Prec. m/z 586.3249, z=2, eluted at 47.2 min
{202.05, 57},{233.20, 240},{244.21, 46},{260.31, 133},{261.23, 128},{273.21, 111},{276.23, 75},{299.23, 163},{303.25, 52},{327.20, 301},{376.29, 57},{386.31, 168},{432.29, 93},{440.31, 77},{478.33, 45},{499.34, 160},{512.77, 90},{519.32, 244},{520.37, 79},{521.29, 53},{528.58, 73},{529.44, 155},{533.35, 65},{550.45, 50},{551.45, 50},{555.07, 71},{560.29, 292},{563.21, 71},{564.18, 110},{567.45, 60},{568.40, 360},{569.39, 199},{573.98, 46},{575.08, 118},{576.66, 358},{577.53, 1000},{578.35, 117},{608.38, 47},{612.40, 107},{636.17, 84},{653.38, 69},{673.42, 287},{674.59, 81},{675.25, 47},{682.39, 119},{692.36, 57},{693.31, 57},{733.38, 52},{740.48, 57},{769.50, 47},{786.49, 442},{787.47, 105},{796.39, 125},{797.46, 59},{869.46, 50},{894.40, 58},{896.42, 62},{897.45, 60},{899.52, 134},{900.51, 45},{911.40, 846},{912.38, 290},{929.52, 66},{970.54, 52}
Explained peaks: [(303.25, "y2 +QR"), (432.29, "y3 +E"), (560.29, "y4 +Q"), (673.42, "y5 +L"), (786.49, "y6 +I"), (899.52, "y7 +I"), (970.54, "y8 +A"), (529.44, "y9^2 +S"), (202.05, "b2 +NS"), (273.21, "b3 +A"), (386.31, "b4 +I"), (499.34, "b5 +I"), (612.40, "b6 +L"), (740.48, "b7 +Q"), (869.46, "b8 +E"), (769.50, "y6-NH3"), (577.53, "p-H2O^2"), (674.59, "y5 iso1"), (787.47, "y6 iso1"), (900.51, "y7 iso1")]
ID: NSAIILQEQR
Certainty: secure
Mass error: -0.4 ppm | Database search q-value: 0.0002 | Measured neutral mass: 1170.635 Da

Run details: organism=Magallana gigas. Conditions of this sample: material: gill mitochondria; extract: phosphoprotein-enriched mitochondrial proteins. The peptides result from digestion with trypsin. Fragmentation used: CID. The fragment scans are low resolution (about ±0.5 m/z).